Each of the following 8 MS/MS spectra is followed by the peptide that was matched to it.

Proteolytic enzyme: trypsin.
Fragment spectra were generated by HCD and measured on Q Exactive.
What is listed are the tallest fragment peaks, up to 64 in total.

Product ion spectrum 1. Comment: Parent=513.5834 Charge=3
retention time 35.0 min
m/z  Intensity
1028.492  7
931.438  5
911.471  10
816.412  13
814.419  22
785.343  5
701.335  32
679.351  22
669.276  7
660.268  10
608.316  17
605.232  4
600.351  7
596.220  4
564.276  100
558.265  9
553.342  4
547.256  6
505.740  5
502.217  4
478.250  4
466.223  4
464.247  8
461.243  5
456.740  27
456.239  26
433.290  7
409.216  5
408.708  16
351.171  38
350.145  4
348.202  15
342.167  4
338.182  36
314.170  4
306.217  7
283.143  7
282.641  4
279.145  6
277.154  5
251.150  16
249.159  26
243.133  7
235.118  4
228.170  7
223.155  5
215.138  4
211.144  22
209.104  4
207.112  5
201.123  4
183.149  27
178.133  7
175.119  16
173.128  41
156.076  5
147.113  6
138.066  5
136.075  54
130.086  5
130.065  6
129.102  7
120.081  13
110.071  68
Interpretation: LYFSPDHAFAQSR (99%)
Backbone bonds with an ion: 9 of 12
Identified fragments: 110.071 is H immonium; 136.075 is Y immonium; 249.159 is a2; 679.351 is y6; 608.316 is b5; 408.708 is y7^2; 175.119 is y1; 120.081 is F immonium; 816.412 is y7; 558.265 is y10^2; 1028.492 is y9; 277.154 is b2; 505.740 is y9-H2O^2; 931.438 is b8; 461.243 is y4; 466.223 is b8^2; 350.145 is int PDH

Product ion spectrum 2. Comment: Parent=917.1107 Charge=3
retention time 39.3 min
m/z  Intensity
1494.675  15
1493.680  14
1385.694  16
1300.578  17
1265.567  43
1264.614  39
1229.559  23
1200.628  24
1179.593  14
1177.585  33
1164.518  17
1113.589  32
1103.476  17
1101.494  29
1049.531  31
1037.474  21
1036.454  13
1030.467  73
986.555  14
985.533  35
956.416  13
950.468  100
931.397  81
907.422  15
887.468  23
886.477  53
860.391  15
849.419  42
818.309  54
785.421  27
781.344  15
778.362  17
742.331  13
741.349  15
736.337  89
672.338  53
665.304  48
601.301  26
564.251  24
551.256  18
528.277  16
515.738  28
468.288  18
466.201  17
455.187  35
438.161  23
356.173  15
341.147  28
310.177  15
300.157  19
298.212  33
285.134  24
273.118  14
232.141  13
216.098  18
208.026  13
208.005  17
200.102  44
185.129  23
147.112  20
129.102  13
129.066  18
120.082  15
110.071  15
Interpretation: FHAM[Oxidation]EADIVAQAGQSGAVTIATNM[Oxidation]AGR (99%)
Backbone bonds with an ion: 17 of 26
Identified fragments: 950.468 is y9; 736.337 is y7; 931.397 is b8; 1030.467 is b9; 818.309 is b7; 672.338 is y7-CH4SO; 886.477 is y9-CH4SO; 665.304 is y6; 200.102 is int AQ; 849.419 is y8; 1264.614 is y13; 985.533 is y10-CH4SO; 1177.585 is y12; 1049.531 is y10; 1101.494 is b10; 515.738 is b9^2; 785.421 is y8-CH4SO; 601.301 is y6-CH4SO; 285.134 is b2; 1200.628 is y13-CH4SO; 564.251 is y5; 1229.559 is b11; 185.129 is int IA; 300.157 is int ADI; 129.066 is int AG; 551.256 is b10^2; 216.098 is int QS; 466.201 is b8^2; 1300.578 is b12; 356.173 is b3; 110.071 is H immonium; 120.082 is F immonium; 273.118 is int GQS; 232.141 is y2

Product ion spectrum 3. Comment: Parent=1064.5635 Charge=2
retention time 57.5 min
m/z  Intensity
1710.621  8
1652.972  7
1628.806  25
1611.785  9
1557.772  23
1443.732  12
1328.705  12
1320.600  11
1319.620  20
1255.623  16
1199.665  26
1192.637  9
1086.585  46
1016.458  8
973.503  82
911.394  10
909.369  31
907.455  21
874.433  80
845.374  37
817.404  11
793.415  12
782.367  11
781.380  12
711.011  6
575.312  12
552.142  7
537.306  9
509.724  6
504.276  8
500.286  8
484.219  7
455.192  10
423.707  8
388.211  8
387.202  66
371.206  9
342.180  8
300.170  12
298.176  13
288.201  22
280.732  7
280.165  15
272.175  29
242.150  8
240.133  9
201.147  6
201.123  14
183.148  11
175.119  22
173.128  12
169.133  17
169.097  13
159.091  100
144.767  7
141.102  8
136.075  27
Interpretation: SIWIANDELIVGNQASELR (90%)
Backbone bonds with an ion: 15 of 18
Identified fragments: 159.091 is W immonium; 973.503 is y9; 874.433 is y8; 387.202 is b3; 1086.585 is y10; 272.175 is int IW-CO; 1199.665 is y11; 1628.806 is y15; 1557.772 is y14; 175.119 is y1; 288.201 is y2; 201.123 is b2; 1328.705 is y12; 300.170 is int IW; 575.312 is y5; 173.128 is a2; 1443.732 is y13; 782.367 is b7-H2O; 817.404 is y7; 1611.785 is y15-NH3; 371.206 is int WIA; 504.276 is y4; 500.286 is b4

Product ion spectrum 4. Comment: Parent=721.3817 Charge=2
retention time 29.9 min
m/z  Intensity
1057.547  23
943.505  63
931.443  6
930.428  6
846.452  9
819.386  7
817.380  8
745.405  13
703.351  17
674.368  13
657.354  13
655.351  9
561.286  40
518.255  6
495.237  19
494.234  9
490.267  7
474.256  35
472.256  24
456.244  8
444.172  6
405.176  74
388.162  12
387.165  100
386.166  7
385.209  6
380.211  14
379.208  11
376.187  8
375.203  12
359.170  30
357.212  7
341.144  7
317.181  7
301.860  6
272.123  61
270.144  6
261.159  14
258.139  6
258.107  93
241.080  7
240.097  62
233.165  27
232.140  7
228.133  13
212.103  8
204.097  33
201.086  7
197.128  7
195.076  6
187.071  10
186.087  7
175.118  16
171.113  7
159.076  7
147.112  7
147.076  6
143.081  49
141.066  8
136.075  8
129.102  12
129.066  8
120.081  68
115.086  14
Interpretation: AAEINPTAISPTEK (99%)
Backbone bonds with an ion: 10 of 13
Identified fragments: 943.505 is y9; 272.123 is b3; 143.081 is b2; 561.286 is y5; 474.256 is y4; 472.256 is y9^2; 1057.547 is y10; 115.086 is a2; 674.368 is y6; 745.405 is y7; 129.102 is y1-H2O; 846.452 is y8; 456.244 is y4-H2O; 147.112 is y1; 357.212 is a4; 270.144 is int PTA; 385.209 is b4

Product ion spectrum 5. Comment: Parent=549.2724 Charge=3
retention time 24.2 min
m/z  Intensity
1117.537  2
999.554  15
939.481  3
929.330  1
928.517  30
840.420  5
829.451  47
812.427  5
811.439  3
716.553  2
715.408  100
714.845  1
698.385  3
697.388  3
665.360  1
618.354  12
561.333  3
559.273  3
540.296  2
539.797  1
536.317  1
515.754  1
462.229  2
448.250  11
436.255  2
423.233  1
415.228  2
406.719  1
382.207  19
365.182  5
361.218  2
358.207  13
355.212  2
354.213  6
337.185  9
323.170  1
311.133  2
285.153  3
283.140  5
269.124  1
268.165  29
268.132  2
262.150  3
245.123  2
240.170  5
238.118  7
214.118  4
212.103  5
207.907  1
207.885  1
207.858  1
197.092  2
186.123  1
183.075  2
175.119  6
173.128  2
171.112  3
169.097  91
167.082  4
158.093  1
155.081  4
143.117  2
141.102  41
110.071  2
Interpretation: EAQSLSGGNHEITFR (90%)
Backbone bonds with an ion: 6 of 14
Identified fragments: 175.119 is y1; 559.273 is y10^2; 183.075 is b2-H2O; 311.133 is b3-H2O; 1117.537 is y10; 110.071 is H immonium; 423.233 is y3; 515.754 is y9^2; 665.360 is y5; 714.845 is y13-NH3^2; 536.317 is y4; 158.093 is y1-NH3

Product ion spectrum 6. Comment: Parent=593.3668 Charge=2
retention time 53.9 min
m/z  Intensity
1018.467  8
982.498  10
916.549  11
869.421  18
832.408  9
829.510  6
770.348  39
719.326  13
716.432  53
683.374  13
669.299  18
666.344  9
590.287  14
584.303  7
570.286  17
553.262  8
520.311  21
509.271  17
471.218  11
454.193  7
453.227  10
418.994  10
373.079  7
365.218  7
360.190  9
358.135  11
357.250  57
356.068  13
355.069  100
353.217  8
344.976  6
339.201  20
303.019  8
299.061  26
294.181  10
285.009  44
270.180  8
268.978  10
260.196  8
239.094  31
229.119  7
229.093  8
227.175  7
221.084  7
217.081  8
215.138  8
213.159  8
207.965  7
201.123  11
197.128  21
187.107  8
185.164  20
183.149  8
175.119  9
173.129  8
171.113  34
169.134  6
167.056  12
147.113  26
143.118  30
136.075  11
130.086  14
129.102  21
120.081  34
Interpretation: GLVSIPVYPLK (99%)
Backbone bonds with an ion: 8 of 10
Identified fragments: 357.250 is y3; 716.432 is y6; 171.113 is b2; 143.118 is a2; 147.113 is y1; 520.311 is y4; 129.102 is y1-H2O; 339.201 is b4-H2O; 130.086 is y1-NH3; 136.075 is Y immonium; 916.549 is y8; 360.190 is int PVY; 270.180 is b3; 260.196 is y2; 829.510 is y7

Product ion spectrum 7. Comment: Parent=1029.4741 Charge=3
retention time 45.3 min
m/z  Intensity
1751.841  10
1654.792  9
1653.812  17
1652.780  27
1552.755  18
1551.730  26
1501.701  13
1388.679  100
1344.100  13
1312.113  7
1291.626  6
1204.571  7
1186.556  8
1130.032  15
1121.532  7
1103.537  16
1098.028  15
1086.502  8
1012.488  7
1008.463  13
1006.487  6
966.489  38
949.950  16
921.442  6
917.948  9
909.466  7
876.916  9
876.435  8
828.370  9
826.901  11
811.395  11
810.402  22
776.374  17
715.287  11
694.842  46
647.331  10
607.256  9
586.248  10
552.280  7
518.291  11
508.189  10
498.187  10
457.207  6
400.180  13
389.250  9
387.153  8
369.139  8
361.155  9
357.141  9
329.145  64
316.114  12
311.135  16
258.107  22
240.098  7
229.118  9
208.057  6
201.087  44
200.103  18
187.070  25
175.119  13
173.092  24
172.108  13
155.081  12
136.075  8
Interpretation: AEQAGEELSC[Carbamidomethyl]IM[Oxidation]VTYPSTHGVYEETIR (99%)
Backbone bonds with an ion: 23 of 26
Identified fragments: 1388.679 is y12; 329.145 is b3; 694.842 is y12^2; 201.087 is b2; 966.489 is y8; 1652.780 is y14; 1551.730 is y13; 187.070 is int GE; 173.092 is a2; 258.107 is int EQ; 810.402 is y6; 200.103 is int QA; 776.374 is y13^2; 1103.537 is y9; 311.135 is b3-H2O; 949.950 is y16^2; 1130.032 is y19^2; 1098.028 is y19-CH4SO^2; 400.180 is b4; 1344.100 is y23^2; 172.108 is int QA-CO; 175.119 is y1; 316.114 is int GEE; 518.291 is y4; 826.901 is y14^2; 715.287 is b7; 586.248 is b6; 647.331 is y5; 508.189 is int SC[Carbamidomethyl]IM[Oxidation]; 1751.841 is y15; 389.250 is y3; 361.155 is int LSC[Carbamidomethyl]; 828.370 is b8; 917.948 is y16-CH4SO^2; 387.153 is int AGEE; 1086.502 is y18^2; 1186.556 is y20^2; 876.435 is y15^2; 136.075 is Y immonium; 1121.532 is y19-NH3^2; 909.466 is y7; 1312.113 is y23-CH4SO^2; 240.098 is int EQ-H2O; 552.280 is y9^2; 457.207 is b5; 1291.626 is y11; 1006.487 is y17^2

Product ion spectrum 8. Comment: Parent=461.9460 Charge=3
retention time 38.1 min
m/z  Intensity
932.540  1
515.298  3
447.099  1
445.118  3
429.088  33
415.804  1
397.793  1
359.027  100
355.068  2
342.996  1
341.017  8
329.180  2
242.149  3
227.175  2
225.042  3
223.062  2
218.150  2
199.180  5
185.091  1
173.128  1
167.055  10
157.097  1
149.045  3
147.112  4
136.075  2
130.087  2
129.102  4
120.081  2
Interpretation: GALIPSLQESLKK (90%)
Backbone bonds with an ion: 4 of 12
Identified fragments: 129.102 is y1-H2O; 147.112 is y1; 515.298 is y9^2; 242.149 is b3; 130.087 is y1-NH3; 932.540 is y8